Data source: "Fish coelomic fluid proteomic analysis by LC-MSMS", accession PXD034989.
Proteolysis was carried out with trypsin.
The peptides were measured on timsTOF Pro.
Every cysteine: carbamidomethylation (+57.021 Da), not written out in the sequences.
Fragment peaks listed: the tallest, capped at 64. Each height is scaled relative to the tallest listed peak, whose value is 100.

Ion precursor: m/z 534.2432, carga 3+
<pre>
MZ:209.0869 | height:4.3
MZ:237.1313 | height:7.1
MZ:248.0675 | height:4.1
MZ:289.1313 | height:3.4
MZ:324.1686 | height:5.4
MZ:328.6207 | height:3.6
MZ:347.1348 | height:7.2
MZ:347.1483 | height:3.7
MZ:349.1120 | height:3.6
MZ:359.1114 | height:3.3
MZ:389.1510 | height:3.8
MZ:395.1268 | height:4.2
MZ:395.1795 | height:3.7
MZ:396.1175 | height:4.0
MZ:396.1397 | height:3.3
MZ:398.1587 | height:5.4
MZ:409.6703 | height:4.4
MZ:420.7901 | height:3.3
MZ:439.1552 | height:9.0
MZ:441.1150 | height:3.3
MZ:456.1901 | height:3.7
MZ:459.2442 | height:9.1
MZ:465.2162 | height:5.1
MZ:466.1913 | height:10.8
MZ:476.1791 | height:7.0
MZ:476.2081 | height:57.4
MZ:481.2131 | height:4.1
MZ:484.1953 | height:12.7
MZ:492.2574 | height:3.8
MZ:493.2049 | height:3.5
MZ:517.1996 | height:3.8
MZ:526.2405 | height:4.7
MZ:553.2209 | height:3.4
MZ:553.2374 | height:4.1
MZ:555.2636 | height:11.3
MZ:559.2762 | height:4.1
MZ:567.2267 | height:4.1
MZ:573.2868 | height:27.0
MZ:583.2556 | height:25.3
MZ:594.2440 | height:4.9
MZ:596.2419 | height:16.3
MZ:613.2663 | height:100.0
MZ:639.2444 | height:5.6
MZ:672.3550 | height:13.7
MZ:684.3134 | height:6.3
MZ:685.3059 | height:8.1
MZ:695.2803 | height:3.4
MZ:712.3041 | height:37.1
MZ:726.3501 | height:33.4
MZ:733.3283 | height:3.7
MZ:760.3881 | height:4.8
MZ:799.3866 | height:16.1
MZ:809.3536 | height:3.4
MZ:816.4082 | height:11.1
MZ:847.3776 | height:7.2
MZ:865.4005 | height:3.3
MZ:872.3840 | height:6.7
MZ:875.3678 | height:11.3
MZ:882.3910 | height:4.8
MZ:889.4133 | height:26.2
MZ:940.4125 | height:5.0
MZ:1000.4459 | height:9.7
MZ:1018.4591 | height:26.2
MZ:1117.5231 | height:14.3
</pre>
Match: HVSCVEYIHGEDR (prob. 99%)
Elemental formula: C67H101N21O23S
Mass error: -1.4 ppm
Matched intensity: 60%
Backbone bonds with an ion: 8 of 12
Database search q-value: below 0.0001
Source protein: A disintegrin and metalloproteinase with thrombospondin motifs 13 (adamts13, A0A1S3NJZ7)
Matched peaks: 476.2081: y4, 613.2663: y5 +H, 726.3501: y6 +I, 889.4133: y7 +Y, 1018.4591: y8 +E, 1117.5231: y9 +V, 237.1313: b2 +HV, 324.1686: b3 +S, 484.1953: b4 +C, 712.3041: b6 +VE, 875.3678: b7 +Y, 596.2419: y5-NH3, 872.3840: y7-NH3, 1000.4459: y8-H2O, 684.3134: a6, 847.3776: a7, 248.0675: int. SC, 347.1348: int. VSC, 439.1552: int. HGED, 476.1791: int. SCVE